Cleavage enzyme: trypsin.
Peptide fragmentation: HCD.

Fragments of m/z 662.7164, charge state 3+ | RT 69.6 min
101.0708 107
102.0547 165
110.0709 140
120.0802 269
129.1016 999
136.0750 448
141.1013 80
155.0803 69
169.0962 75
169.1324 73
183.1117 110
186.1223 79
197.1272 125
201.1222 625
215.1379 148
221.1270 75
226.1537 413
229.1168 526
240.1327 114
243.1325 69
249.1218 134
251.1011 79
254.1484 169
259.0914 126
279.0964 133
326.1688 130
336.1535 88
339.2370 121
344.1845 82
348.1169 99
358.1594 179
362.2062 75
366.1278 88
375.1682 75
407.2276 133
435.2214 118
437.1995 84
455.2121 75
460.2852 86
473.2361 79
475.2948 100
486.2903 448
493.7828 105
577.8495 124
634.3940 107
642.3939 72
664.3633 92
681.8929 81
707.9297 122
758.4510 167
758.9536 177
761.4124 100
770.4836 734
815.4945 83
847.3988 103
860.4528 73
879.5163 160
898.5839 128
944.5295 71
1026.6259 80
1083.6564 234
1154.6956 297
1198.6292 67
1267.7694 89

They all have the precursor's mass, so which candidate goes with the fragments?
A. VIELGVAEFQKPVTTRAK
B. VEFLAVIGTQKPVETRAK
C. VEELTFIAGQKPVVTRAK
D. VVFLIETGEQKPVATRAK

Answer: C
In terms of matched b and y ions, the counts are 1 for A, 3 for B, 14 for C and 1 for D.

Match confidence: near certain
Ions assigned:
475.2948,y4
770.4836,y7 +PVV
898.5839,y8 +K
1026.6259,y9 +Q
1083.6564,y10 +G
1154.6956,y11 +A
577.8495,y11++
1267.7694,y12 +I
634.3940,y12++
707.9297,y13++ +F
758.4510,y14++ +T
879.5163,y16++ +EL
229.1168,b2 +VE
358.1594,b3 +E
129.1016,y1-H2O
1198.6292,b11-H2O
201.1222,a2
362.2062,internal LTF
101.0708,Imm-Q
102.0547,Imm-E
120.0802,Imm-F
758.9536,y14++ iso1